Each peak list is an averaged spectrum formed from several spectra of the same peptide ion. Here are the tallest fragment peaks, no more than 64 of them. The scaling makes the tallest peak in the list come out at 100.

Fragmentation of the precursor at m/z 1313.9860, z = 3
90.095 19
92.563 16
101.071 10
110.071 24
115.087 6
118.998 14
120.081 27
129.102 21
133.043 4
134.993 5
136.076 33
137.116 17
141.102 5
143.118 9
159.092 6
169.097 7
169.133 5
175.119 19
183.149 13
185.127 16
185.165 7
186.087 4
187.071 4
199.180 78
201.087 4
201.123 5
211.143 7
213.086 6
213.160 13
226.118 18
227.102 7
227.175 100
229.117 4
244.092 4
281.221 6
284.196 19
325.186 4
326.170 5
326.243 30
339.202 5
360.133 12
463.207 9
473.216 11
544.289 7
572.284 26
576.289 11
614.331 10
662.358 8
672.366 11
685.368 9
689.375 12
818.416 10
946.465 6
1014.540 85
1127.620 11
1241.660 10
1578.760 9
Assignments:
* 101.071 = Imm-Q
* 110.071 = Imm-H
* 133.043 = Imm-C(cam)
* 175.119 = y1
* 183.149 = int IP-CO
* 185.165 = int IV-CO
* 186.087 = int GGA
* 199.180 = a2
* 201.087 = int AE
* 201.123 = int VE-CO
* 211.143 = int IP
* 213.160 = int IV
* 227.175 = b2
* 229.117 = int VE
* 244.092 = int QN[+0.9840]
* 284.196 = int IVA
* 325.186 = int NIP
* 326.170 = int PVE
* 326.243 = b3
* 463.207 = y3
* 576.289 = y4
* 614.331 = b7
* 685.368 = b8
* 689.375 = y5
* 818.416 = y6
* 1014.540 = y8
* 1127.620 = y9
* 1241.660 = y10
* 1578.760 = y27(2+)
ID: IIVACGGAVATSTMAAEEIKELC[+57.0215]QN[+0.9840]HNIPVELIQC[+57.0215]R (80%); or IIVACGGAVATSTMAAEEIKELC[+57.0215]QNHN[+0.9840]IPVELIQC[+57.0215]R (5%)
Protein match: PTS system galactitol-specific EIIB component (gatB, P37188)

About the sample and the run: Material from Escherichia coli was analysed. Fragmented using HCD.